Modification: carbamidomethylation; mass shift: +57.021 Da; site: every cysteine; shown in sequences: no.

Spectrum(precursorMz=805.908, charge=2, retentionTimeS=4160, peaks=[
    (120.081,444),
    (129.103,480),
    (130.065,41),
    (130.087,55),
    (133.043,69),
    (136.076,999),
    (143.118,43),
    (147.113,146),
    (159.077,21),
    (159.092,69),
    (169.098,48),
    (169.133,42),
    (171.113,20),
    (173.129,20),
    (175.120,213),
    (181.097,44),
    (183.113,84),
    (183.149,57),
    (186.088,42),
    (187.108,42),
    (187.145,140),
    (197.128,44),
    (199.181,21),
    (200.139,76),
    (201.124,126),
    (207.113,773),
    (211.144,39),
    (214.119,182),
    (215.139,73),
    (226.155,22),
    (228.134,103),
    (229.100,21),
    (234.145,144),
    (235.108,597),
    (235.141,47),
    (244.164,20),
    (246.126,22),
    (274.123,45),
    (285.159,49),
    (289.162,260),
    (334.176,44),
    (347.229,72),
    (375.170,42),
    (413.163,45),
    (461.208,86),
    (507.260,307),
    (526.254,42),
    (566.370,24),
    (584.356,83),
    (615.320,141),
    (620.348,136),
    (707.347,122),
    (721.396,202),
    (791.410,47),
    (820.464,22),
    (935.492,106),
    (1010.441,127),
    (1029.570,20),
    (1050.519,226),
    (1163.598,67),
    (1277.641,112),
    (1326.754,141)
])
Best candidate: AYVNLDDVTLCLSK - very strong, 99%
Theoretical neutral mass: 1609.8022 Da
Matched intensity: 69%
Backbone bonds with an ion: 12 of 13
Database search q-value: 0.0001
Matched peaks: 147.113: y1, 234.145: y2, 347.229: y3, 507.260: y4, 620.348: y5, 721.396: y6, 820.464: y7, 935.492: y8, 1050.519: y9, 1163.598: y10, 1277.641: y11, 235.108: b2, 334.176: b3, 129.103: y1-H2O, 130.087: y1-NH3, 207.113: a2, 173.129: int. VT-CO, 183.113: int. VT-H2O, 187.145: int. TL-CO, 197.128: int. TL-H2O, 200.139: int. NL-CO, 201.124: int. VT, 214.119: int. VN, 215.139: int. TL, 228.134: int. NL, 246.126: int. LC-CO, 274.123: int. LC, 375.170: int. TLC, 133.043: imm. C(cam), 136.076: imm. Y

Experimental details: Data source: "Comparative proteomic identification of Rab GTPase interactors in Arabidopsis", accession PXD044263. The sample was taken from Arabidopsis thaliana. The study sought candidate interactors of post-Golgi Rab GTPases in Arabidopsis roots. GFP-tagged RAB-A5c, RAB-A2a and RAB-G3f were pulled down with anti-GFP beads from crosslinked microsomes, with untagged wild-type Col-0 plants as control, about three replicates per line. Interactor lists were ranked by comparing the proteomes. Protease for the digest: trypsin. Spectrometer: Q Exactive.